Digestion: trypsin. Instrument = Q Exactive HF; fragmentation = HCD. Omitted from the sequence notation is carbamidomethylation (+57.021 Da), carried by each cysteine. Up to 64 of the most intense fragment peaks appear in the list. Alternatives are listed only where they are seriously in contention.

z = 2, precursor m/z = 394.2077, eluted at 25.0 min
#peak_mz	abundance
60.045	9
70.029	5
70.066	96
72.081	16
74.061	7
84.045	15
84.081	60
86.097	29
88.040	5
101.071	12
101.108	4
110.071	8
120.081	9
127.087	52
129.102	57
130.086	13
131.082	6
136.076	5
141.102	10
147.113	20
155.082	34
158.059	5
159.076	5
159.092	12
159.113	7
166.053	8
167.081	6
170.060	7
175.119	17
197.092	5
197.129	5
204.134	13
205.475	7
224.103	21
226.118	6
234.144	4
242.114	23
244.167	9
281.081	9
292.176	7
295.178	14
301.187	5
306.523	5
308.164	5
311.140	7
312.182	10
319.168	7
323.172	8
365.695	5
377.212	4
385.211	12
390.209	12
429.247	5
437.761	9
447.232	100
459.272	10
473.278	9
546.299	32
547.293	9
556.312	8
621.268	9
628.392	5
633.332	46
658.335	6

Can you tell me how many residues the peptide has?
Length: 9 residues.

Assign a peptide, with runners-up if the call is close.
GPSVGASGR
Posterior probability: 99%

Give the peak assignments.
60.045 → Imm-S
70.066 → Imm-P
72.081 → Imm-V
127.087 → a2
131.082 → AS-CO internal
155.082 → b2
159.076 → AS internal
175.119 → y1
224.103 → b3-H2O
242.114 → b3
308.164 → y7-H2O²⁺
323.172 → b4-H2O
365.695 → y8²⁺
390.209 → y4
447.232 → y5
546.299 → y6
633.332 → y7

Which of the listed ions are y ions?
y1, y4, y5, y6, y7 and y8.